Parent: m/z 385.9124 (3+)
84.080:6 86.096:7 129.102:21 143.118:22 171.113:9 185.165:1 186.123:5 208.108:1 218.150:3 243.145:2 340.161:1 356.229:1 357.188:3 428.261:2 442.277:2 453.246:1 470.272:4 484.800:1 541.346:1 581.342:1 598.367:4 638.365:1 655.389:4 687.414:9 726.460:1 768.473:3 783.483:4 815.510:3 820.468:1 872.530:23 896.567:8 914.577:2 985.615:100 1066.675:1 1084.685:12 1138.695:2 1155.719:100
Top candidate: AVIGKGGKNIKA
Confidence: confident, 99%
Also possible: none close
Mods: none; Theoretical neutral mass: 1154.7135 Da; Explained intensity: 82%; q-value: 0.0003; Species: Homo sapiens
Fragment matches: 218.150: y2+ +KA | 687.414: y7+ | 815.510: y8+ +K | 872.530: y9+ +G | 985.615: y10+ +I | 1084.685: y11+ +V | 171.113: b2+ +AV | 356.229: b8++ | 1066.675: b11+ +NIK | 484.800: y10-NH3++ | 143.118: a2+ | 1155.719: parent+ | 186.123: int. GK | 243.145: int. KN | 357.188: int. GGKN | 84.080: imm K-NH3 | 86.096: imm L/I

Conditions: The sample comes from Homo sapiens. Sample conditions: run type: fraction series; strain: SK-N-MC expressing HLA-A*02:01; material: cells; health: Ewing sarcoma; treatment: untreated; extract: HLA class I peptides (bb7.2 immunoprecipitation); fraction: 10. Was there a digestion step? No, the peptides were measured without protease treatment. What were the spectra measured on? Orbitrap Fusion.